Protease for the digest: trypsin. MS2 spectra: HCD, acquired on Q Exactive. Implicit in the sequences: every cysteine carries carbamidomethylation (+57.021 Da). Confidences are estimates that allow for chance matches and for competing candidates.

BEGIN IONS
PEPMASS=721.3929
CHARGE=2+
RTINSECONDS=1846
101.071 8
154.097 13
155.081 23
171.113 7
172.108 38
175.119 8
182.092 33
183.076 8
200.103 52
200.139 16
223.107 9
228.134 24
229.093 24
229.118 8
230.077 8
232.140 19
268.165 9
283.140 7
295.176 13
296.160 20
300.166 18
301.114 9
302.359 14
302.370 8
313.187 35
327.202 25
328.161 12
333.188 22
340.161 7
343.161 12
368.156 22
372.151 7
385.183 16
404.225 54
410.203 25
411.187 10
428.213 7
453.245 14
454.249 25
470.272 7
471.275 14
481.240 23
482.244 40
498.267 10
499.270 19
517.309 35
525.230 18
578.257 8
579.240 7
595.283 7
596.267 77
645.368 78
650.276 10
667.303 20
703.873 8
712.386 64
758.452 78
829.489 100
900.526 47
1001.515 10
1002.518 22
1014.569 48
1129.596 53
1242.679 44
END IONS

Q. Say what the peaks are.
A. 101.071 (a1); 172.108 (a2); 175.119 (y1); 182.092 (b2-H2O); 183.076 (b2-NH3); 200.103 (b2); 229.118 (int(LD)); 230.077 (int(DN)); 232.140 (y2); 295.176 (b3-H2O); 296.160 (b3-NH3); 301.114 (int(DNA)); 313.187 (b3); 333.188 (y3); 343.161 (int(LDN)); 372.151 (int(DNAA)); 404.225 (y4); 410.203 (b4-H2O); 411.187 (b4-NH3); 428.213 (b4); 499.270 (y10-NH3(2+)); 517.309 (y5); 525.230 (b5-NH3); 595.283 (b6-H2O); 596.267 (b6-NH3); 645.368 (y6); 667.303 (b7-NH3); 712.386 (precursor-H2O(2+)); 758.452 (y7); 829.489 (y8); 900.526 (y9); 1014.569 (y10); 1129.596 (y11); 1242.679 (y12)

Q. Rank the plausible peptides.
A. QALDNAAIQIATGR (almost certain, 99%)

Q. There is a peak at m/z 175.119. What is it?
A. m/z 175.119 corresponds to y1, i.e. the last residue (R), charge 1+.

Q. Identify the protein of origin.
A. Acetyl-CoA C-acetyltransferase (JBJ86_02875, A0AAN5PHP2), residues 100 to 113 (not unique: other genes encoding it, 5).

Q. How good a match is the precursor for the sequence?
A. m/z calculated: 721.3915. Resulting error: +1.9 ppm.